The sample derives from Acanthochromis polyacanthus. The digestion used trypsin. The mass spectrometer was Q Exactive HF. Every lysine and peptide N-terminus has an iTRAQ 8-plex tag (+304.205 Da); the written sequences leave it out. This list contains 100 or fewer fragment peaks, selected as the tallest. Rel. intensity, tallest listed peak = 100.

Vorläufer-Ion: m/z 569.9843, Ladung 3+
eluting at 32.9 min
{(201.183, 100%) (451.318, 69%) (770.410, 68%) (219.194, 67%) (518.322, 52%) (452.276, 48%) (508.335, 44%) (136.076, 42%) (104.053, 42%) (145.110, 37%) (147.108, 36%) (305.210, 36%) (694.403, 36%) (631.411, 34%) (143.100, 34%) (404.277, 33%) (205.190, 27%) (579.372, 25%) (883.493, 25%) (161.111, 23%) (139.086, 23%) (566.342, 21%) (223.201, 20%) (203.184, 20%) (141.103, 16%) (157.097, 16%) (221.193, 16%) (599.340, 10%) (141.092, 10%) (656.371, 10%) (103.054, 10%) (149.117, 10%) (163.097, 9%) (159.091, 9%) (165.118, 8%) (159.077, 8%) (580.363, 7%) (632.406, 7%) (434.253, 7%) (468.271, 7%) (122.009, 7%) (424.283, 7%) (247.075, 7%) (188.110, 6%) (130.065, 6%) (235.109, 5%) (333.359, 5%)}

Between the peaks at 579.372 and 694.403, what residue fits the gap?
A gap of 115.031 fits aspartate (D), residue mass 115.027.

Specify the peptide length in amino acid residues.
Residues: 10.

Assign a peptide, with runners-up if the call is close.
FFGNLMDAGK - 99%

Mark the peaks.
451.318 y1, 770.410 b4, 452.276 b1, 508.335 y2, 104.053 Imm-M, 305.210 tag ion, 694.403 y4, 579.372 y3, 883.493 b5, 599.340 b2, 656.371 b3, 424.283 a1